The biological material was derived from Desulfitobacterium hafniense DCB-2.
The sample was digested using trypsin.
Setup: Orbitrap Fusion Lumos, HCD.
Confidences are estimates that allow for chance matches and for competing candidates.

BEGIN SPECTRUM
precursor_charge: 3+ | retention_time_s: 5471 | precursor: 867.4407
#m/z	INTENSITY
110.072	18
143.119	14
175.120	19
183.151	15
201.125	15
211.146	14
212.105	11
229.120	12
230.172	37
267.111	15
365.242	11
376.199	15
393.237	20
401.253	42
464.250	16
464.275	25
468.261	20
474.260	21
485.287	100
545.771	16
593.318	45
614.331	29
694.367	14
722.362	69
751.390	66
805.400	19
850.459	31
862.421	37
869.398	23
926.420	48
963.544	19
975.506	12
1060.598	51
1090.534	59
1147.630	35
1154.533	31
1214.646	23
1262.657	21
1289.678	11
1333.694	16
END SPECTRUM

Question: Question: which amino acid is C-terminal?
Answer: R (arginine).

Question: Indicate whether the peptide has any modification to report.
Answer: Yes, a TMT 6/10/11-plex tag on the N-terminus and oxidation on M5.

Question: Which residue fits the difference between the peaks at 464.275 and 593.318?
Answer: The spacing of 129.043 matches glutamate (E), whose residue mass is 129.043.

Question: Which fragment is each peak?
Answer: y1 +R (175.12) | y4 +PNV (485.29) | y5 +E (614.33) | y6 +H (751.39) | y6++ (376.20) | y7 +V (850.46) | y8 +L (963.54) | y9 +P (1060.60) | y10 +S (1147.63) | y11 +D (1262.66) | y12 +A (1333.69) | b1 +[+229.1629]-Y (393.24) | b2 +A (464.28) | b3 +E (593.32) | b4 +E (722.36) | b5 +M[+15.9949] (869.40) | b6 +G (926.42) | b8 +ID (1154.53) | y4-NH3 (468.26) | b5-CH4SO (805.40) | b6-CH4SO (862.42) | b7-CH4SO (975.51) | b8-CH4SO (1090.53) | a1 (365.24) | a4 (694.37) | int(PL-CO) (183.15) | int(ID-CO) (201.13) | int(PL) (211.15) | int(PN) (212.11) | int(ID) (229.12) | int(HE) (267.11) | imm H (110.07) | cleaved tag (230.17)

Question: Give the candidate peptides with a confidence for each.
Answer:
  [+229.1629]-YAEEM[+15.9949]GIDLADSPLVHEPNVR (confident)